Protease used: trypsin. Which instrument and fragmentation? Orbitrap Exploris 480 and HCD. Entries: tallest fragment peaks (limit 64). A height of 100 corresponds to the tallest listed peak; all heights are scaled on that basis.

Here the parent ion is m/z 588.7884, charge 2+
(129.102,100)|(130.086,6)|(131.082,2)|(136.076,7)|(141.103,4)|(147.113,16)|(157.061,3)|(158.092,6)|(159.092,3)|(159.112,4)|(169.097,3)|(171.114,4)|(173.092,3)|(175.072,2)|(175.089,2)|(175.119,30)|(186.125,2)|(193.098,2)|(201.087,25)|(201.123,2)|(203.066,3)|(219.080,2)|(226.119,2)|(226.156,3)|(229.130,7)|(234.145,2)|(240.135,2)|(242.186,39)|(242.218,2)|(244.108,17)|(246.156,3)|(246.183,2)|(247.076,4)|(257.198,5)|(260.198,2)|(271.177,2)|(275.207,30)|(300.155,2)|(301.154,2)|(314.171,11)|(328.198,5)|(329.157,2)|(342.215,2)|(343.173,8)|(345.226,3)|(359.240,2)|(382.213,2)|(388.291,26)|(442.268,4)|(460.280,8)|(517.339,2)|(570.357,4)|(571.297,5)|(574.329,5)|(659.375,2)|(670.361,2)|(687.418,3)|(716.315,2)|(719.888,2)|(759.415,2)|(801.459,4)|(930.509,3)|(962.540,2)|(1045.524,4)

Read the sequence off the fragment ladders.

The uncharged mass of the precursor at m/z 588.7884 (2+) is 1175.562 Da.

Reading from the C-terminal end, the y series starts at water plus a proton (19.018):
y1 175.119: +156.101 = R
y2 246.156: +71.037 = A
y3 359.240: +113.084 = L/I
y4 460.280: +101.040 = T
y5 574.329: +114.049 = N
y6 687.418: +113.089 = L/I
y7 801.459: +114.041 = N
y8 930.509: +129.050 = E
y9 1045.524: +115.015 = D
Going from the last y ion to the whole peptide (MH+): 131.05 = M

So the match is MDENLNTLAR, and its mass works out to 1175.560 Da. The masses do not tell L from I, so that choice is not read from the ladders.

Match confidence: near certain
Peak labels: 175.119 (y1); 460.280 (y4); 229.130 (y2-NH3); 158.092 (y1-NH3); 574.329 (y5); 1045.524 (y9); 247.076 (b2); 801.459 (y7); 246.156 (y2); 687.418 (y6); 930.509 (y8); 219.080 (a2); 359.240 (y3); 342.215 (y3-NH3)